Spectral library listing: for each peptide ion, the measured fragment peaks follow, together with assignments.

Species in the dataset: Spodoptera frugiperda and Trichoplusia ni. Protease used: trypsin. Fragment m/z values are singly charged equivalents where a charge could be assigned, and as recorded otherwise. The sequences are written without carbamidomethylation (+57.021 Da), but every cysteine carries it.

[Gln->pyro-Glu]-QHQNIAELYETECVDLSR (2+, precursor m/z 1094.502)
(110.071, 3%) = H immonium;(120.081, 2%);(129.066, 2%);(129.102, 2%);(136.076, 4%) = Y immonium;(175.119, 14%) = y1;(200.140, 2%) = NI-CO internal;(215.117, 3%)
(215.136, 3%);(221.104, 15%) = a2;(226.082, 2%);(228.135, 2%) = NI internal;(229.118, 3%) = DL internal;(243.109, 8%) = QN internal;(243.134, 5%) = EL internal;(249.098, 38%) = b2
(262.151, 6%) = y2;(266.125, 7%) = HQ internal;(279.134, 3%);(311.172, 3%);(328.198, 2%);(339.165, 2%);(349.161, 8%) = a3;(356.192, 4%) = QNI internal
(375.235, 32%) = y3;(377.157, 50%) = b3;(417.177, 7%);(446.179, 7%);(463.205, 22%) = a4;(473.184, 2%);(474.173, 6%) = b4-NH3;(490.261, 11%) = y4
(491.199, 100%) = b4;(558.280, 2%);(559.262, 15%);(576.288, 34%) = a5;(585.270, 5%);(587.260, 4%) = b5-NH3;(589.335, 3%) = y5;(604.284, 57%) = b5
(630.301, 2%);(658.293, 6%) = b6-NH3;(675.321, 22%) = b6;(749.359, 13%) = y6;(776.365, 3%) = a7;(787.333, 6%) = b7-NH3;(804.361, 25%) = b7;(878.406, 7%) = y7
(888.408, 5%);(917.446, 8%) = b8;(961.446, 2%) = y8-H2O;(979.450, 21%) = y8;(1090.479, 5%) = y9-H2O;(1108.494, 23%) = y9;(1271.557, 44%) = y10;(1384.641, 33%) = y11
(1495.679, 8%) = y12-H2O;(1513.683, 29%) = y12;(1548.698, 2%);(1566.711, 3%) = y13-H2O;(1584.721, 62%) = y13;(1594.705, 4%);(1697.802, 11%) = y14;(1811.840, 8%) = y15
Match probability: 0.99